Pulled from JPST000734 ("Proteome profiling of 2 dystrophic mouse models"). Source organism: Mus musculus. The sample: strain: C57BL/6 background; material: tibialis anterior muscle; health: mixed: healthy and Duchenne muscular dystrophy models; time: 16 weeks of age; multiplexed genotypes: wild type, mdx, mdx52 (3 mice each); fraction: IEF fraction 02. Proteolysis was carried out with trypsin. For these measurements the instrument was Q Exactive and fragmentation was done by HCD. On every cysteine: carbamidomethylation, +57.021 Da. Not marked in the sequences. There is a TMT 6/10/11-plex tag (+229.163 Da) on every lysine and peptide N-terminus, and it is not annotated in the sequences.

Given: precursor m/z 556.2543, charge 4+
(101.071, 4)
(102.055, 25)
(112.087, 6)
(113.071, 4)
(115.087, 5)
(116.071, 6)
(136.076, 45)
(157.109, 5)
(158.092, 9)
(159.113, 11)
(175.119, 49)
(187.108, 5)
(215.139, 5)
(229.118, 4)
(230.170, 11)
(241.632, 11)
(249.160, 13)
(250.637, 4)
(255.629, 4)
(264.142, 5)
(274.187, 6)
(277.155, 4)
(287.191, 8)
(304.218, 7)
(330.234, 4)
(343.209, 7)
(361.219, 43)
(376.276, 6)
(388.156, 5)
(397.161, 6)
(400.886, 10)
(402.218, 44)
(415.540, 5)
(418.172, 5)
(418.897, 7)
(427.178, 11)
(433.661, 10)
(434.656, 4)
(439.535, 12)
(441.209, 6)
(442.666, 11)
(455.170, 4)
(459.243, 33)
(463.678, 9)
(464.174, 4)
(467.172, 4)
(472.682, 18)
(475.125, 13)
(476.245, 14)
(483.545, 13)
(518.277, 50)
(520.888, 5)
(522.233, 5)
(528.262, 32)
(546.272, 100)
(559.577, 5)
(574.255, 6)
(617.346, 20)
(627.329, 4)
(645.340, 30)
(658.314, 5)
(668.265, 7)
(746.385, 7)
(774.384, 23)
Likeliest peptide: GDGSVELYLDCAQADSVR, carrying a calcium ion in place of two protons (+37.947 Da) at an undetermined site
Confidence: 0.90
Alternative assignments: n/a
Species: Mus musculus
Interpreted peaks:
immonium Q 101.071
immonium E 102.055
immonium R-NH3 112.087
immonium Y 136.076
y(1)-H2O 157.109
y(1)-NH3 158.092
SV-CO internal 159.113
y(1) 175.119
SV internal 187.108
VE internal 229.118
cleaved tag 230.170
LY-CO internal 249.160
y(2) 274.187
LY internal 277.155
b(1) 287.191
y(3)-H2O 343.209
y(3) 361.219
b(2) 402.218
b(3) 459.243
y(4) 476.245
a(4) 518.277
b(4)-H2O 528.262
b(4) 546.272
a(5) 617.346
b(5)-H2O 627.329
b(5) 645.340
y(6)-NH3 658.314
y(11)²⁺ 668.265
y(7) 746.385
b(6) 774.384